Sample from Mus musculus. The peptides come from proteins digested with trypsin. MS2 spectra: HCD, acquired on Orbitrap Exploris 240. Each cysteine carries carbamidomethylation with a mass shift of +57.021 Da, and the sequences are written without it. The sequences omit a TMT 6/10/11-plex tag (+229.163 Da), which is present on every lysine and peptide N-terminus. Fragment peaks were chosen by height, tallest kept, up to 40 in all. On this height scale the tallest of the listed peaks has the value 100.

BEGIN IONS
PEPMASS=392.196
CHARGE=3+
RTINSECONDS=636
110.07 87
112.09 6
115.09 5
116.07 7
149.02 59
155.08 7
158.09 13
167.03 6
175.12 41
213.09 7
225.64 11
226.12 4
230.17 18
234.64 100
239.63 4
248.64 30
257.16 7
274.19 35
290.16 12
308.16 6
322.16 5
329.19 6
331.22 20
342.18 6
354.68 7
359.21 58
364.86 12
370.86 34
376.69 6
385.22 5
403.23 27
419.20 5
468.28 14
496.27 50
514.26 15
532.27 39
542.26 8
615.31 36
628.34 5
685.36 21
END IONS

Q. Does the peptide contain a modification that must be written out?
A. Yes, it bears oxidation on M3.

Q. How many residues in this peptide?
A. 7 residues.

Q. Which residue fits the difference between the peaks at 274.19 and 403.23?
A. The distance between the peaks is 129.04, which fits the residue mass of glutamate (E), 129.04.

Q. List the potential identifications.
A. EHM[Oxidation]EEVR
P(correct): 0.99
Lower-ranked matches: none

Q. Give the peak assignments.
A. [(110.07, "H immonium"), (112.09, "R-NH3 immonium"), (158.09, "y1-NH3"), (175.12, "y1"), (230.17, "cleaved tag"), (239.63, "b2-H2O(2+)"), (248.64, "b2(2+)"), (257.16, "y2-NH3"), (274.19, "y2"), (322.16, "b3(2+)"), (331.22, "a1"), (359.21, "b1"), (370.86, "p-CH4SO(3+)"), (385.22, "y3-H2O"), (403.23, "y3"), (468.28, "a2"), (496.27, "b2"), (514.26, "y4-H2O"), (532.27, "y4"), (615.31, "a3")]

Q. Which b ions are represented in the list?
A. b1, b2 and b3.